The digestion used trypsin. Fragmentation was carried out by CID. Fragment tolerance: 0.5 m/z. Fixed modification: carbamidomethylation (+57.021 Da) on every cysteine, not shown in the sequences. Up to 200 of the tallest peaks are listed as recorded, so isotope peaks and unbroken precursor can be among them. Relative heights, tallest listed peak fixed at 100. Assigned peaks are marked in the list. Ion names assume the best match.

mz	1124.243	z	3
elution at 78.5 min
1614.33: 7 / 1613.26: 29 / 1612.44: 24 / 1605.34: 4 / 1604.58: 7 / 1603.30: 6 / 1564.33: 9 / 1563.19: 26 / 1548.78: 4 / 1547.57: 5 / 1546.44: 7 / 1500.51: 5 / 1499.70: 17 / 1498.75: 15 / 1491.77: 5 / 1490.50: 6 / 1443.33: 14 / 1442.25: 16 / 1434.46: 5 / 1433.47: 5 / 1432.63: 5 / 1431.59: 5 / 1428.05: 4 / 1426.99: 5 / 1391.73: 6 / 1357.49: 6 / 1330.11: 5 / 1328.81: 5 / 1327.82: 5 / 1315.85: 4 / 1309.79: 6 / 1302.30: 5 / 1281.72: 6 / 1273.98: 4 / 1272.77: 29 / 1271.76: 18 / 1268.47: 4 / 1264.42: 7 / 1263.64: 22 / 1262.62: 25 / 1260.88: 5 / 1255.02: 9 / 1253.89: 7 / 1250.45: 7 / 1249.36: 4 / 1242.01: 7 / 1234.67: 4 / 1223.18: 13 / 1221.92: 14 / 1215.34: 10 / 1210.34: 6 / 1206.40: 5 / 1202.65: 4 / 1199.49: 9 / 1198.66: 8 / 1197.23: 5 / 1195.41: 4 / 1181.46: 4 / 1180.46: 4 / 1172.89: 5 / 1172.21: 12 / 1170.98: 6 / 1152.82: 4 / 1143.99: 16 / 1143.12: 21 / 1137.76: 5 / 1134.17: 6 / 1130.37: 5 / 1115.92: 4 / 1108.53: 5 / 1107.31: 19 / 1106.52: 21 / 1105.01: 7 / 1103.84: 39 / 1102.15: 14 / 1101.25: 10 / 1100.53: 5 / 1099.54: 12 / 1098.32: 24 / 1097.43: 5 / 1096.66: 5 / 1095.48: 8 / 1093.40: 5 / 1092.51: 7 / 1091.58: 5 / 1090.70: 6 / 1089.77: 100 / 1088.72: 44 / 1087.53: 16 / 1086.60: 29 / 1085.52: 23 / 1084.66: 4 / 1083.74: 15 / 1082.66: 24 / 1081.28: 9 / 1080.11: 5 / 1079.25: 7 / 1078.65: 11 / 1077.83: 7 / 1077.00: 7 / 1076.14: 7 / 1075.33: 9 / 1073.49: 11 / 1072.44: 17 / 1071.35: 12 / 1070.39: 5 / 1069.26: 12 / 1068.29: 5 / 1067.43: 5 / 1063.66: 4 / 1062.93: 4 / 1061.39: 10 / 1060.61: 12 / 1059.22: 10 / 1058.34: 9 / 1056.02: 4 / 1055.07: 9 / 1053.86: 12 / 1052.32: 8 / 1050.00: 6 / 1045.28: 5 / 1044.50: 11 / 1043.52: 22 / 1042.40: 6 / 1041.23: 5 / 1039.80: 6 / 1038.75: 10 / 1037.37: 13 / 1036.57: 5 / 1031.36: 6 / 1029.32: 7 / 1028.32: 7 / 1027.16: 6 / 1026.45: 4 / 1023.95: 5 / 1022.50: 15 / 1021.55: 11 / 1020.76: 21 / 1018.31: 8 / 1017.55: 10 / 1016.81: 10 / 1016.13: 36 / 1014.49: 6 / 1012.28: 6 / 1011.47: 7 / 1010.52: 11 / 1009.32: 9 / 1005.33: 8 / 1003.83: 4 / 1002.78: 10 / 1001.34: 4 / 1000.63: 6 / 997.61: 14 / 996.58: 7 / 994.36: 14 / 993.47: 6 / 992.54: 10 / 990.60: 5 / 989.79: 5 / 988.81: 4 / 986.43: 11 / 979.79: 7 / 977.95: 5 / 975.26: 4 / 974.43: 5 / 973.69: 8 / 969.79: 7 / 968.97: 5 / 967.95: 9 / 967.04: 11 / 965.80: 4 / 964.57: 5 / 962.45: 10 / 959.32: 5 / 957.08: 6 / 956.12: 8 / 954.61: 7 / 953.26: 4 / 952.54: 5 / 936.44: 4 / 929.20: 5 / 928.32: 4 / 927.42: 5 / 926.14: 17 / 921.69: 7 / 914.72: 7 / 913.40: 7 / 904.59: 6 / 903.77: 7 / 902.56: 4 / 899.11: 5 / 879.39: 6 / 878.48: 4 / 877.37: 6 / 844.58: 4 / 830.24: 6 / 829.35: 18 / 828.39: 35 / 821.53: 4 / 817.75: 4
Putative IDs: no confident match